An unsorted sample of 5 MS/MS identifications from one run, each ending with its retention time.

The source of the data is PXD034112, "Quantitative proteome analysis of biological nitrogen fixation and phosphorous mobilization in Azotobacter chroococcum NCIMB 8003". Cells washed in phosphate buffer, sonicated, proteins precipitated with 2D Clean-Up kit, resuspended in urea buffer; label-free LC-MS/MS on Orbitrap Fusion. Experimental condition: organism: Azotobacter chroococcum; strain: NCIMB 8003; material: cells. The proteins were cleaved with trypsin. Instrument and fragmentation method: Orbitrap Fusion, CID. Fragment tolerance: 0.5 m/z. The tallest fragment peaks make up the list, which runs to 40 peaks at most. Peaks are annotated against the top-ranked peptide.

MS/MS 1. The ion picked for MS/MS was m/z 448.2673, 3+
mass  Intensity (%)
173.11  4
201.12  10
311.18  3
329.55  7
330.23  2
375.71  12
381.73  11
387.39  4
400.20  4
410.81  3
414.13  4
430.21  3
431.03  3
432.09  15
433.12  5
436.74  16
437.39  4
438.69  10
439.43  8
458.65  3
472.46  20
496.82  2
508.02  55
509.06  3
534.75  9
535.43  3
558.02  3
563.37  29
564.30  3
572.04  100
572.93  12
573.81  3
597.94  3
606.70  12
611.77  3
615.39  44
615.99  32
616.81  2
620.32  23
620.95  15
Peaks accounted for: 387.39 (y6(2+)), 436.74 (y7(2+) +V), 472.46 (y8(2+) +A), 508.02 (y9(2+) +A), 572.04 (y10(2+) +Q), 381.73 (y10(3+)), 615.39 (y11(2+) +S), 201.12 (b2 +LS), 400.20 (b4 +QA), 311.18 (b3-H2O), 173.11 (a2)
Peptide: LSQAAVDELLKR
Confidence: very high
RT: 49.8 min

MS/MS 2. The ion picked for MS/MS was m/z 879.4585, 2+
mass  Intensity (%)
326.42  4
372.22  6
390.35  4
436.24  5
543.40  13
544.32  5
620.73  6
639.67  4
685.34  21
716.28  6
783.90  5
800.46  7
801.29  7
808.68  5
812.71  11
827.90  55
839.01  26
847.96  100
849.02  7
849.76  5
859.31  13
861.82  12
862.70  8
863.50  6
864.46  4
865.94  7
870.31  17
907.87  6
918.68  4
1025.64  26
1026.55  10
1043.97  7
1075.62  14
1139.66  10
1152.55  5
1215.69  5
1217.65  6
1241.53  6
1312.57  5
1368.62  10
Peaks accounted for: 543.40 (y5), 685.34 (y7 +AA), 800.46 (y8 +D), 1025.64 (y10 +PK), 1139.66 (y11 +N), 1368.62 (y14 +GAT), 390.35 (b3 +ELM[Oxidation]), 1215.69 (b12), 1312.57 (b13 +P), 716.28 (b7-NH3), 870.31 (parent-H2O(2+)), 544.32 (y5 M+1), 1026.55 (y10 M+1)
Peptide: ELM[Oxidation]GATNPKDAAPGTIR
Confidence: very high
RT: 33.3 min

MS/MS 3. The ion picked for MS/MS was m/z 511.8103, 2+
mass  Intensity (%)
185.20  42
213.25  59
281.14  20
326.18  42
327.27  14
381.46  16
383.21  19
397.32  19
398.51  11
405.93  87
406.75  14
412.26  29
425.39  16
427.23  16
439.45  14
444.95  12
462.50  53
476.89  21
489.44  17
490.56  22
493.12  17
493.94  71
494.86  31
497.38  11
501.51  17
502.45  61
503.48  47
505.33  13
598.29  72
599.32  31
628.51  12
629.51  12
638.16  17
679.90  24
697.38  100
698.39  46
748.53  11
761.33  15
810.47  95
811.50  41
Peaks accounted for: 412.26 (y3 +HQK), 598.29 (y5 +AD), 697.38 (y6 +V), 810.47 (y7 +I), 405.93 (y7(2+)), 462.50 (y8(2+) +L), 213.25 (b2 +VL), 326.18 (b3 +I), 425.39 (b4 +V), 748.53 (b7 +ADH), 185.20 (a2), 599.32 (y5 M+1), 698.39 (y6 M+1), 811.50 (y7 M+1)
Peptide: VLIVADHQK
Confidence: very high
RT: 26.3 min

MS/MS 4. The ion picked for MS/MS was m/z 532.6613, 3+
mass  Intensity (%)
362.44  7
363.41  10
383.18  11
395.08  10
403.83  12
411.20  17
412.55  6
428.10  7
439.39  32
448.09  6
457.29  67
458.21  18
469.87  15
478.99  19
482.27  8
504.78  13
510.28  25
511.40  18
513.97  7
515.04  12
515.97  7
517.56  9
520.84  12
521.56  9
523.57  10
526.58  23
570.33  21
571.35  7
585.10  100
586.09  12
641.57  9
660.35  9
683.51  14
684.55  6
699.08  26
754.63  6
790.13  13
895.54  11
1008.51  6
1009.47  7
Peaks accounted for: 457.29 (y4), 570.33 (y5 +I), 683.51 (y6 +L), 754.63 (y7 +A), 478.99 (y9(2+) +TT), 585.10 (y11(2+) +VI), 641.57 (y12(2+) +I), 699.08 (y13(2+) +D), 513.97 (b10(2+)), 439.39 (y4-H2O), 411.20 (b4-NH3), 510.28 (b5-NH3), 362.44 (b7-H2O(2+)), 1008.51 (b10-H2O), 1009.47 (b10-NH3), 504.78 (b10-H2O(2+)), 458.21 (y4 M+1), 571.35 (y5 M+1), 684.55 (y6 M+1)
Peptide: QADIVITTALIPGRK
Confidence: very high
RT: 56.1 min

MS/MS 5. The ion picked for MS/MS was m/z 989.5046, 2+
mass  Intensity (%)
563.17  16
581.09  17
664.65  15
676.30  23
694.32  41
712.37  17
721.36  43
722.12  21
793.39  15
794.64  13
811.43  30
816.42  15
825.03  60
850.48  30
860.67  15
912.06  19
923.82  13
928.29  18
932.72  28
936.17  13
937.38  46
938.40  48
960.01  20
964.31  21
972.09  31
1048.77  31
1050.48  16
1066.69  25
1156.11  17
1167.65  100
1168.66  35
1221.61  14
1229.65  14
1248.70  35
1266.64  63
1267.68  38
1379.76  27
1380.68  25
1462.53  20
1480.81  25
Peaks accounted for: 721.36 (y7), 850.48 (y8 +E), 937.38 (y9 +S), 1066.69 (y10 +E), 1167.65 (y11 +T), 1266.64 (y12 +V), 1379.76 (y13 +L), 1480.81 (y14 +T), 825.03 (y16(2+) +PA), 860.67 (y17(2+) +A), 712.37 (b7), 811.43 (b8 +V), 694.32 (b7-H2O), 793.39 (b8-H2O), 1229.65 (a12), 1168.66 (y11 M+1), 1267.68 (y12 M+1), 1380.68 (y13 M+1)
Peptide: EEAPATLVTESEGFALASR
Confidence: very high
RT: 70.7 min